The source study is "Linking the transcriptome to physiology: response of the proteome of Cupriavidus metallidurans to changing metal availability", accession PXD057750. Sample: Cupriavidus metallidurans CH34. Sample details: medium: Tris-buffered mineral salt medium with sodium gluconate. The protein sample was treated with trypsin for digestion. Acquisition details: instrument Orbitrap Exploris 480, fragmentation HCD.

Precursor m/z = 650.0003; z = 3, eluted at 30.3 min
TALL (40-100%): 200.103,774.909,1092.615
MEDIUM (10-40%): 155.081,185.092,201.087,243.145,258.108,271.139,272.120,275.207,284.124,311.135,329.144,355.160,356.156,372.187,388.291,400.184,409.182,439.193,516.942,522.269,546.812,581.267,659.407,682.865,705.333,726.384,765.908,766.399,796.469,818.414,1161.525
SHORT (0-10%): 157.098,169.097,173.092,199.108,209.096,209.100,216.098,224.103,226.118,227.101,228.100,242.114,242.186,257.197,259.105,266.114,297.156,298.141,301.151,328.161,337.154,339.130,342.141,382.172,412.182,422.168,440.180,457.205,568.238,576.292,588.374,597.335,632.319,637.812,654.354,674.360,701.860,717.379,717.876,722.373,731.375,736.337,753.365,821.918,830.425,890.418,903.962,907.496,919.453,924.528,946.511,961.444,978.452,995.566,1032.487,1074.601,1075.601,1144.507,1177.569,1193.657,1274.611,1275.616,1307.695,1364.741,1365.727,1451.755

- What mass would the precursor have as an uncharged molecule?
  Applying (m/z − 1.00728) × 3 yields 1946.979 Da.

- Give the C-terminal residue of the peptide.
  That is lysine (K).

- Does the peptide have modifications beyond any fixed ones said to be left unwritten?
  No, none to report.

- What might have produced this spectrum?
  AAGAEPSGNTPAQHAAEIKK
Probability correct: 99%

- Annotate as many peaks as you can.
  internal PS-CO (157.098) | internal PA (169.097) | internal AE-CO (173.092) | internal PS (185.092) | internal TP (199.108) | b3 (200.103) | internal AE (201.087) | internal NT (216.098) | internal PSG-H2O (224.103) | internal EP (227.101) | internal PSG (242.114) | internal IK (242.186) | a4 (243.145) | y2-H2O (257.197) | internal GAE (258.108) | internal SGN (259.105) | b4 (271.139) | y2 (275.207) | internal PAQ (297.156) | internal AEP (298.141) | internal AGAE (329.144) | internal GAEP (355.160) | internal PSGN (356.156) | a5 (372.187) | b5-H2O (382.172) | y3 (388.291) | b5 (400.184) | internal HAAE (409.182) | internal PSGNT (457.205) | y10++ (546.812) | internal PAQHAA (576.292) | y5 (588.374) | y11++ (597.335) | y12++ (654.354) | y6 (659.407) | y13-NH3++ (674.360) | y13++ (682.865) | y14-H2O++ (717.379) | y14-NH3++ (717.876) | y14++ (726.384) | y15-H2O++ (765.908) | y15-NH3++ (766.399) | y15++ (774.909) | y7 (796.469) | y16-H2O++ (830.425) | y8-NH3 (907.496) | y8 (924.528) | y9 (995.566) | y10-H2O (1074.601) | y10-NH3 (1075.601) | y10 (1092.615) | y11 (1193.657) | y12 (1307.695) | y13 (1364.741) | y14 (1451.755)

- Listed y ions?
  y2, y3, y5, y6, y7, y8, y9, y10, y11, y12, y13, y14 and y15.